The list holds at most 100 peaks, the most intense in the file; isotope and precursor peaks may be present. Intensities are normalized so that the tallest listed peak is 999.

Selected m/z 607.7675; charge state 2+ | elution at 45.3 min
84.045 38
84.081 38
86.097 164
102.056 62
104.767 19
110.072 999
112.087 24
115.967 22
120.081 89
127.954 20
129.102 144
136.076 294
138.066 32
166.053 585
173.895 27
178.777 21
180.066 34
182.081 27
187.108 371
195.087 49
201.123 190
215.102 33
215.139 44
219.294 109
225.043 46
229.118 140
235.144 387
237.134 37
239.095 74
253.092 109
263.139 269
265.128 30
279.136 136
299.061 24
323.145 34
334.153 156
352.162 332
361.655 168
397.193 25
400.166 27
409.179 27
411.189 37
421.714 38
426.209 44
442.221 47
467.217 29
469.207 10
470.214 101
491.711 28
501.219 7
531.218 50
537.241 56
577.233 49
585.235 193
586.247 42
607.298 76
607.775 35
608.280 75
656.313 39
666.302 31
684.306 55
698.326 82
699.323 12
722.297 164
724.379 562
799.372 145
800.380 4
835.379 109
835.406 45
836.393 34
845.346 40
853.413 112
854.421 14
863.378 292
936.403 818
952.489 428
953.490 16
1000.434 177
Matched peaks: 166.053 [y1], 279.136 [y2], 531.218 [y4], 863.378 [y7], 1000.434 [y8], 215.102 [b2], 352.162 [b3], 409.179 [b4], 537.241 [b5], 684.306 [b6], 411.189 [b7++], 936.403 [b8], 102.056 [y1-CH4SO], 215.139 [y2-CH4SO], 799.372 [y7-CH4SO], 845.346 [y7-H2O], 491.711 [y8-H2O++], 334.153 [b3-H2O], 666.302 [b6-H2O], 187.108 [a2], 656.313 [a6], 195.087 [HG internal], 201.123 [DL-CO internal], 229.118 [DL internal], 237.134 [VH internal], 253.092 [HD internal], 323.145 [HGQ internal], 470.214 [HGQF internal], 84.045 [imm. Q-NH3], 86.097 [imm. L/I], 110.072 [imm. H], 120.081 [imm. F], 800.380 [y7-CH4SO M+1]
Best match: DVHGQFHDLM(+15.99) (0.99)
Matched intensity: 57%; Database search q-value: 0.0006

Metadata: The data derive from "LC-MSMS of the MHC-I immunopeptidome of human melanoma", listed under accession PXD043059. The specimen is from Homo sapiens. Recorded for this sample: extract: MHC class I immunoprecipitated peptides. Enzyme field: none; sample not digested. These spectra were measured on orbitrap.